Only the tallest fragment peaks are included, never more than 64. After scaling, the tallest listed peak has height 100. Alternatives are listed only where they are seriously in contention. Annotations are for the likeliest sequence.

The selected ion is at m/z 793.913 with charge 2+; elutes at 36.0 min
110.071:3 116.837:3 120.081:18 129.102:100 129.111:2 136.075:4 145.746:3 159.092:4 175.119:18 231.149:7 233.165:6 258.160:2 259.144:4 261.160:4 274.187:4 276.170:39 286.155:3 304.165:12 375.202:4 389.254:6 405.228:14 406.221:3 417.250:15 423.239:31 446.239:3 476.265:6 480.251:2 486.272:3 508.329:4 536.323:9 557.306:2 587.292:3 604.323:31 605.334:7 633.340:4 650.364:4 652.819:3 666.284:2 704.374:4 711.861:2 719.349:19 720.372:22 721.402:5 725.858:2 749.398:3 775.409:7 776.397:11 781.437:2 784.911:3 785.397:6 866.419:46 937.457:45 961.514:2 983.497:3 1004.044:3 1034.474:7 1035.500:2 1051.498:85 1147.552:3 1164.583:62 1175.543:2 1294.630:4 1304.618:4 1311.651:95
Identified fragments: 1311.651 [y11], 1051.498 [y9], 1164.583 [y10], 866.419 [y7], 937.457 [y8], 276.170 [b2], 604.323 [y5], 423.239 [b3], 720.372 [y12²⁺], 719.349 [y6], 120.081 [immonium F], 175.119 [y1], 405.228 [y3], 536.323 [b4], 1034.474 [y9-NH3], 476.265 [y4], 785.397 [precursor-NH3²⁺], 233.165 [internal FL-CO], 389.254 [internal KFL], 721.402 [b6], 704.374 [b6-NH3], 259.144 [b2-NH3], 508.329 [a4], 1294.630 [y11-NH3], 375.202 [internal FLN], 261.160 [internal FL], 633.340 [b5-NH3], 650.364 [b5], 274.187 [y2], 784.911 [precursor-H2O²⁺], 446.239 [internal FLNA], 1147.552 [y10-NH3], 983.497 [b8], 587.292 [y5-NH3], 258.160 [b2-H2O], 711.861 [y12-NH3²⁺]
Peptide candidates:
1) FKFLNAFDQAMVR | high
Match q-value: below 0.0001
Organism: Akkermansia muciniphila
Measured neutral mass: 1585.811 Da

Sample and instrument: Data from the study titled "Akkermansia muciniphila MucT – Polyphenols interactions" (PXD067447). Material from Akkermansia muciniphila ATCC BAA-835 was analysed. Recorded for this sample: strain: MucT (ATCC BAA-835); material: cells; medium: basal medium; treatment: vehicle control; time: 21 h. Protease used: trypsin. These are HCD spectra acquired on Orbitrap Exploris 480.